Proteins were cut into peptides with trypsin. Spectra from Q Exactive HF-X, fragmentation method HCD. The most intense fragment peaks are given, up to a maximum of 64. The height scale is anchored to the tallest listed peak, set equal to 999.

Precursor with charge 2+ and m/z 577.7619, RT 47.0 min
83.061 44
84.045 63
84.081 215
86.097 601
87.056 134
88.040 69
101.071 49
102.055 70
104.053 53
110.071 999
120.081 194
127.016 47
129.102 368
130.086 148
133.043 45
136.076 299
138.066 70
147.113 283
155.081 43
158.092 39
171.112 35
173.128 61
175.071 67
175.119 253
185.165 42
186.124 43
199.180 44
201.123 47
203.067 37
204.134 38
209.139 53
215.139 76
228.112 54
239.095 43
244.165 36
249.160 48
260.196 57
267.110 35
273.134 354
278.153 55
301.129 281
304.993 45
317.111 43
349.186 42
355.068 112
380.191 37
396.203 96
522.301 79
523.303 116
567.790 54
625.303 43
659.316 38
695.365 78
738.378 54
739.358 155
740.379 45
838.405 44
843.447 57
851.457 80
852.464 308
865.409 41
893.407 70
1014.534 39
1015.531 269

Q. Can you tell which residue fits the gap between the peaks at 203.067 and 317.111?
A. The spacing of 114.044 matches asparagine (N), whose residue mass is 114.043.

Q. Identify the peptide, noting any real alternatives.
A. {"DSNVNFEAMK": 0.99}

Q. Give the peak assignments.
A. y1-H2O at 129.10 | y1 at 147.11 | immonium K-NH3 at 84.08 | immonium F at 120.08 | y6 at 739.36 | y1-NH3 at 130.09 | immonium N at 87.06 | immonium E at 102.06 | a1 at 88.04 | a2 at 175.07 | immonium E-H2O at 84.05 | y2 at 278.15 | immonium M at 104.05 | y7 at 838.41 | y5 at 625.30 | b3 at 317.11 | y3 at 349.19 | b2 at 203.07

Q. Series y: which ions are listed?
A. y1, y2, y3, y5, y6 and y7.